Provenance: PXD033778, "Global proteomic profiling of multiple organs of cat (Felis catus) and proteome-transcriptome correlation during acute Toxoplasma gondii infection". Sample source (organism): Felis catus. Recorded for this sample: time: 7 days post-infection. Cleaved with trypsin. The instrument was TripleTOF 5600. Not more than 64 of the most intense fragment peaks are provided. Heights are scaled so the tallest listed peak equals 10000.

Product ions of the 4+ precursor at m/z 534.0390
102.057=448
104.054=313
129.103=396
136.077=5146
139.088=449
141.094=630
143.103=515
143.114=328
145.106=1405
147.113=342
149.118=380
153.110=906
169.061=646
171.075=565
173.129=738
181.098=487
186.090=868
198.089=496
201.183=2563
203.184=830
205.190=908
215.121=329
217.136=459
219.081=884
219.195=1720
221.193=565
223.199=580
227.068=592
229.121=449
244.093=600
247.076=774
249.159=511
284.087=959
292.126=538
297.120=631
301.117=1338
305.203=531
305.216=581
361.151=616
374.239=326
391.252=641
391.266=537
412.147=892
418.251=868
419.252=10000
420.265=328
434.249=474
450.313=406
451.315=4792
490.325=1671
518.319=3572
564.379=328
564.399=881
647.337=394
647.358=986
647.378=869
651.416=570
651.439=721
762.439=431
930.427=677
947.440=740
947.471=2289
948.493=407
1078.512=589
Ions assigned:
m/z 104.05: M immonium
m/z 136.08: Y immonium
m/z 244.09: int QD
m/z 292.13: int YQ
m/z 391.27: a1
m/z 419.25: b1
m/z 451.32: y1
m/z 490.33: a2
m/z 518.32: b2
m/z 564.40: y2
m/z 647.36: b3
m/z 651.44: y3
m/z 930.43: b6-NH3
m/z 947.47: b6
m/z 1078.51: b7
First choice: (itraq8)-NVEGQDMLYQSLK(itraq8) (very strong, 99%)
Modifications: an iTRAQ 8-plex tag on the N-terminus and an iTRAQ 8-plex tag on K13
Elemental formula: C79[13C]14H153N23[15N]2O29S
Calculated mass: 2132.1397 Da
Precursor mass error: -6.0 ppm
Intensity explained: 50%
Bond coverage: 8 of 12
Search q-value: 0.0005
Neutral mass: 2132.127 Da
Stretches of unproven order: G4-D6, L8-Q10